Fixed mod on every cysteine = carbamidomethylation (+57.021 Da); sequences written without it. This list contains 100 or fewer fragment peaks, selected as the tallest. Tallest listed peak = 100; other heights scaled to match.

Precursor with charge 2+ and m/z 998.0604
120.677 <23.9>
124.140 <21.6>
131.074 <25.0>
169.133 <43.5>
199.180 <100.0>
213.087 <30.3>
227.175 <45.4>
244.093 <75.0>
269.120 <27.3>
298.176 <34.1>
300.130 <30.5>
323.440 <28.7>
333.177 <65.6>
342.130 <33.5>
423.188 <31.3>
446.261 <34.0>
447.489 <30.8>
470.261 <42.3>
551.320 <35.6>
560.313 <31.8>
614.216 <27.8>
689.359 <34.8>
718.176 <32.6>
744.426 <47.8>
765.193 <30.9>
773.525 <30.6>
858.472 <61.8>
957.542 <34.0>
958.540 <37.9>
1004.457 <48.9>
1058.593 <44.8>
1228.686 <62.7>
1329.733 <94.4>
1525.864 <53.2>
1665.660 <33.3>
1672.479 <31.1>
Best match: LIQDPVTGLTVNGQIIGEK
Posterior probability: 99%
Modified residues: none
Elemental formula: C88H151N23O29
Precursor error: +0.7 ppm
Fragment assignments:
y3 333.18
y4 446.26
y7 744.43
y8 858.47
y9 957.54
y10 1058.59
y12 1228.69
y13 1329.73
y15 1525.86
b2 227.18
b4 470.26
a2 199.18
internal DP 213.09
internal QD 244.09
internal PVT 298.18
internal NGQ 300.13
y9+i 958.54

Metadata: Proteolysis: trypsin. The instrument used was Q Exactive.